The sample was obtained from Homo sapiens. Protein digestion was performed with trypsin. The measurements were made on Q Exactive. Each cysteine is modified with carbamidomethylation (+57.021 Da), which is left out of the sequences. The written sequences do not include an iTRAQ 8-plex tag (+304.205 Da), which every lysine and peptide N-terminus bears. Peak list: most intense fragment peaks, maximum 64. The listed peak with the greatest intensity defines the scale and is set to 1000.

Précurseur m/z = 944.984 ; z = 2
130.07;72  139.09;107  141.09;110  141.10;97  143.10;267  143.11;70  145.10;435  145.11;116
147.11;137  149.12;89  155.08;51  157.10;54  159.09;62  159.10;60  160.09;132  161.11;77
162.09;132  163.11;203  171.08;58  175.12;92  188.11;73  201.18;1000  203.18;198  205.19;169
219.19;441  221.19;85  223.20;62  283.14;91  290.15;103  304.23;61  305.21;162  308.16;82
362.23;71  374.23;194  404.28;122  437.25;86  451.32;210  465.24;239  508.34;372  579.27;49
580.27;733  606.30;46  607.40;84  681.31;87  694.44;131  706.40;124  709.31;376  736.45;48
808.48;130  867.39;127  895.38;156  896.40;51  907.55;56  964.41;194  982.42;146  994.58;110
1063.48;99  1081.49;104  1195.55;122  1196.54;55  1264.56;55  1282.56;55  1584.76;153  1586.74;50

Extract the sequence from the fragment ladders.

Taking the precursor at m/z 944.984 with its charge of 2+, we get a neutral mass of 1887.953 Da.

y series, C-terminal residue first, counted from water plus a proton (19.018):
y1 451.32: +432.30 = K(+304.21)
y2 508.34: +57.02 = G
y3 607.40: +99.06 = V
y4 694.44: +87.04 = S
y5 808.48: +114.04 = N
y6 907.55: +99.07 = V
y7 994.58: +87.03 = S
Last y ion to whole peptide (MH+): 894.38 = an unassigned stretch

The b-ion series, read from the N-terminus, with a start of 1.007 (one proton):
b1 465.24: +464.23 = C(+57.02) with the terminal +304.21
b2 580.27: +115.03 = D
b3 709.31: +129.04 = E
b5 982.42: +273.11 = maybe C(+57.02) + L/I, or S + W; order not shown
b6 1081.49: +99.07 = V
b8 1282.56: +201.07 = maybe N + S; order not shown
The last b ion falls 588.39 short of MH+ minus water, which corresponds to maybe K(+304.21) + R; order not shown

The complement of y 994.58 lies 186.08 from b 709.31: W

Peptide matched to the spectrum: CDEWSVNSVGK, computed mass 1887.961 Da.

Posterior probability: 0.99
Fragment assignments:
| m/z | ion |
|---|---|
| 159.09 | imm W |
| 437.25 | a(1) |
| 451.32 | y(1) |
| 465.24 | b(1) |
| 508.34 | y(2) |
| 580.27 | b(2) |
| 607.40 | y(3) |
| 681.31 | a(3) |
| 694.44 | y(4) |
| 709.31 | b(3) |
| 808.48 | y(5) |
| 907.55 | y(6) |
| 964.41 | b(5)-18 |
| 982.42 | b(5) |
| 994.58 | y(7) |
| 1063.48 | b(6)-18 |
| 1081.49 | b(6) |
| 1264.56 | b(8)-18 |
| 1282.56 | b(8) |